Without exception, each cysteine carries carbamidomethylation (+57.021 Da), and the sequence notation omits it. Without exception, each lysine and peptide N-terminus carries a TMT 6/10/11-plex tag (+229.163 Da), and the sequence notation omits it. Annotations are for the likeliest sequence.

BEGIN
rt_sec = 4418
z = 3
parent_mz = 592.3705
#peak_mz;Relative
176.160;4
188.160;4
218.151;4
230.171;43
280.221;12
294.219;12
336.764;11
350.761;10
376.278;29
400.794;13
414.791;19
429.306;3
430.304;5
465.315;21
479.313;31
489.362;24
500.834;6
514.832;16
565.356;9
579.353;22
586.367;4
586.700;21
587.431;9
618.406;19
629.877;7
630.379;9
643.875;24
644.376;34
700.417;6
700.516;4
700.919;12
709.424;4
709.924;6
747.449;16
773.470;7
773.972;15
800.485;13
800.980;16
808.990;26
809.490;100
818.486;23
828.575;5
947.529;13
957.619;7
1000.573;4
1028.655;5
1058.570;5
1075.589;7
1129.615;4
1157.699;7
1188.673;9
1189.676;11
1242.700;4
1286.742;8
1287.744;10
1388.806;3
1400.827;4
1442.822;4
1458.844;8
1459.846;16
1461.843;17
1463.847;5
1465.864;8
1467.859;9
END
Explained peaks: y1 (376.278), y2 (489.362), y3 (618.406), y4 (747.449), y5 (818.486), y6 (947.529), y7 (1075.589), y8 (1188.673), b1 (587.431), b1^2 (294.219), b2 (700.516), b2^2 (350.761), b3 (828.575), b3^2 (414.791), b4 (957.619), b4^2 (479.313), b5 (1028.655), b5^2 (514.832), b6 (1157.699), b6^2 (579.353), b7 (1286.742), b7^2 (643.875), b8^2 (700.417), y7-17 (1058.570), precursor-18^3 (586.367), precursor-17^3 (586.700), whole tag (230.171), b7^2 M+1 (644.376), y8 M+1 (1189.676), b7 M+1 (1287.744)
Plausible peptides:
#1 KLQEAEELK, 0.99
Mods: only the fixed ones
Explained intensity: 54%
Bond coverage: 8 of 8
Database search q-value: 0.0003
Taxon: Desulfitobacterium hafniense
Order taken from the database: none

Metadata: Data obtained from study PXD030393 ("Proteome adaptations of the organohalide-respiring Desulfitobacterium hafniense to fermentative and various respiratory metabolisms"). Species of origin: Desulfitobacterium hafniense DCB-2. Experimental condition: strain: DCB-2; material: cells; extract: OFF-Gel peptide fraction; fraction: 03. The enzyme used for digestion was trypsin. Instrument: Orbitrap Fusion Lumos, HCD.